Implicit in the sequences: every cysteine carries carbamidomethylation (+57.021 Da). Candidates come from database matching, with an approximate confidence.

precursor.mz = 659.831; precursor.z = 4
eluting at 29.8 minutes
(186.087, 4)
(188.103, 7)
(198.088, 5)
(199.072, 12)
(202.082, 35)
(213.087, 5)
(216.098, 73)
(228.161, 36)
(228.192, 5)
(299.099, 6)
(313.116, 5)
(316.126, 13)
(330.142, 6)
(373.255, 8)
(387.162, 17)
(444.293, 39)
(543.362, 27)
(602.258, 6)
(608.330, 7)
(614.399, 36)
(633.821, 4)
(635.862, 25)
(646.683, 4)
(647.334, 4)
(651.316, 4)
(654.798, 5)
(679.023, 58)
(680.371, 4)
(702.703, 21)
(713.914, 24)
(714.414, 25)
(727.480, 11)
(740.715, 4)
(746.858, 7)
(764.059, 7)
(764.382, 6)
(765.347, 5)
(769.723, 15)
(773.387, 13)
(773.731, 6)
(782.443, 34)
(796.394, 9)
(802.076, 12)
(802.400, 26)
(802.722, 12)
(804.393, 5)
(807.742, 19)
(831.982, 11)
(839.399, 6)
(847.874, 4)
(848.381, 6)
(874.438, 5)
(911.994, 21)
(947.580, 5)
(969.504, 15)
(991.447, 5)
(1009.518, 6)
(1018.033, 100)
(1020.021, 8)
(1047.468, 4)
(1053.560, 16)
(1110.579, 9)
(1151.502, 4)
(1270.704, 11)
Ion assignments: 373.255 = y3+ +VVR, 444.293 = y4+ +A, 543.362 = y5+ +V, 614.399 = y6+ +A, 727.480 = y7+ +L, 947.580 = y9+ +GY, 1270.704 = y12+ +PPE, 635.862 = y12++, 713.914 = y13++ +R, 782.443 = y14++ +H, 831.982 = y15++ +V, 911.994 = y16++ +C, 608.330 = y16+++, 969.504 = y17++ +D, 1018.033 = y18++ +P, 679.023 = y18+++, 1053.560 = y19++ +A, 702.703 = y19+++, 1110.579 = y20++ +N, 740.715 = y20+++, 769.723 = y21+++ +S, 807.742 = y22+++ +N, 216.098 = b2+ +SQ, 330.142 = b3+ +N, 602.258 = b6+ +SNA, 1047.468 = b19++, 1009.518 = y18-NH3++, 198.088 = b2-H2O+, 199.072 = b2-NH3+, 313.116 = b3-NH3+, 188.103 = a2+, 186.087 = int. NA, 202.082 = int. NS, 213.087 = int. PD, 316.126 = int. NSN, 387.162 = int. NSNA, 765.347 = int. PDCVHR, 714.414 = y13++ M+1
Match: SQNSNAPDCVHRPPEGYLAVAVVR, probability 99%
Chemical formula: C112H178N36O36S; Theoretical neutral mass: 2635.2925 Da; Intensity explained: 78%; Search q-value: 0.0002; Observed mass: 2635.295 Da

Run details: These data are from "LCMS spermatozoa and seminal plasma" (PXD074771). This sample is of Equus caballus origin. Conditions of this sample: material: seminal plasma. Digestion protease: trypsin. The instrument in this experiment was Q Exactive HF; ions were fragmented by HCD.